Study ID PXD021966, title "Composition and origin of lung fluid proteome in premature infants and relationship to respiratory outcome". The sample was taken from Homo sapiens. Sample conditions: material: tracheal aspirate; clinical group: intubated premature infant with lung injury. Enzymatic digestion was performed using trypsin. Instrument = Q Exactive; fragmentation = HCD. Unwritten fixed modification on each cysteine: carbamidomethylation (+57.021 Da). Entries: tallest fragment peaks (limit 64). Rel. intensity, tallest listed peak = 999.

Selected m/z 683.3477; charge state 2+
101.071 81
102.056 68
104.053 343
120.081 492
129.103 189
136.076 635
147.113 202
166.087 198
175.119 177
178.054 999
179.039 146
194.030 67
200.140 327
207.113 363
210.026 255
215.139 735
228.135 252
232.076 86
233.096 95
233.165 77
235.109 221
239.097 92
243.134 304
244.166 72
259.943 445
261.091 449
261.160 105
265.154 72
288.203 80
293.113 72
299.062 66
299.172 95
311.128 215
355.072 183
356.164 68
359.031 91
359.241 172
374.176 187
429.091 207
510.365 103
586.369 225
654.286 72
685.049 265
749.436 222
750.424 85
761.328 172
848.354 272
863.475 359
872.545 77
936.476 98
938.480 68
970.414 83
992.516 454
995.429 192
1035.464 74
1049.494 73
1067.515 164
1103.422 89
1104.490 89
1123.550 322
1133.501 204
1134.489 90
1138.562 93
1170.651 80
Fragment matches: 102.06 a1, 104.05 Imm-M, 136.08 Imm-Y, 175.12 y1, 215.14 a2, 243.13 b2, 288.20 y2, 299.17 internal NIA, 356.16 b3-H2O, 359.24 y3, 374.18 b3, 586.37 y5, 749.44 y6, 863.48 y7, 992.52 y8, 1123.55 y9
Assignment: EIMENYNIALR
Match confidence: almost certain
PTMs: none | Chemical formula: C59H96N16O19S | Error: +3.7 ppm | Share of listed intensity explained: 34% | Cleavages seen: 8 of 10 | Observed mass: 1364.681 Da | Order taken from the database: E1-I2, N7-I8